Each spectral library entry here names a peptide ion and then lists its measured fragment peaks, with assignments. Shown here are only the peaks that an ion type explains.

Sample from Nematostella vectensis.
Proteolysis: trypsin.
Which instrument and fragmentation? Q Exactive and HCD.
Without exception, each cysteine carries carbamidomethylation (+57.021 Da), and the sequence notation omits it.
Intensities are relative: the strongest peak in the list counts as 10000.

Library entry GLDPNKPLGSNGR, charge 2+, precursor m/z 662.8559
143.1182|1281 a2
171.1133|1201 b2
175.1198|290 y1
184.1085|344 internal PN-28
212.1034|2494 internal PN
213.0877|176 internal DP
226.1557|280 internal KP
243.1474|746 internal NK
286.1411|716 b3
327.1321|355 internal DPN
340.1987|2792 internal PNK
414.7394|889 y8^2+
455.2265|548 internal DPNK
471.7605|321 y9^2+
490.2398|777 y5
497.2390|355 b5
511.7758|970 y10-17^2+
520.2874|7249 y10^2+
569.2913|310 y11-17^2+
577.8018|857 y11^2+
603.3214|371 y6
608.3076|382 b6-17
654.3400|595 p-17^2+
700.3756|10000 y7
828.4660|919 y8
942.5190|558 y9
1039.5684|1323 y10
Chance of being right: 99%

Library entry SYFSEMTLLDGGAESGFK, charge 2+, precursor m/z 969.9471
136.0761|8237 imm Y
147.1134|1805 y1
223.1088|7964 a2
235.1090|1815 internal FS
251.1032|7798 b2
398.1717|3015 b3
438.2389|3965 y4
596.2391|2159 b5-18
638.3222|1937 y6
752.3590|8086 y8
867.3875|8638 y9
980.4721|10000 y10
1093.5571|5361 y11
1194.5996|5845 y12
1325.6406|3755 y13
1541.7206|2162 y15
Chance of being right: 99%

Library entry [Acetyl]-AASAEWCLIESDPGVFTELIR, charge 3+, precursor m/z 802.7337
175.1195|1028 y1
185.0929|3303 b2
246.1281|717 internal CL-28
254.1139|6270 b3-18
272.1253|2330 b3
274.1230|1917 internal CL
304.1658|6074 internal GVF
325.1508|4526 b4-18
343.1641|854 b4
460.2046|718 internal WCL
472.2054|4143 b5
516.3010|1780 y9^2+
530.3314|848 y4
631.3807|2095 y5
658.2831|905 b6
778.4486|5317 y6
934.5304|1816 y8
1031.5925|10000 y9
1233.6475|950 y11
1362.6899|970 y12
1475.7926|656 y13
Chance of being right: 99%

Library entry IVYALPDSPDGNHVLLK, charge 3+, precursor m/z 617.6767
129.1028|3220 y1-18
130.0866|1147 y1-17
136.0762|5083 imm Y
147.1133|2393 y1
185.1655|10000 a2
207.1134|2235 internal YA-28
213.0876|2705 internal PD
213.1604|4736 b2
235.1085|5776 internal YA
260.1974|2012 y2
263.1397|1183 internal VY
300.1196|2585 internal PDS
334.1768|1742 internal VYA
348.1923|1481 internal YAL
376.2253|1613 b3
496.7803|1066 y9^2+
540.2994|1486 y10^2+
637.3328|1124 y12-18^2+
646.3379|6313 y12^2+
780.4727|1071 y7
992.5539|2435 y9
1079.5835|1110 y10
1291.6688|2771 y12
Chance of being right: 99%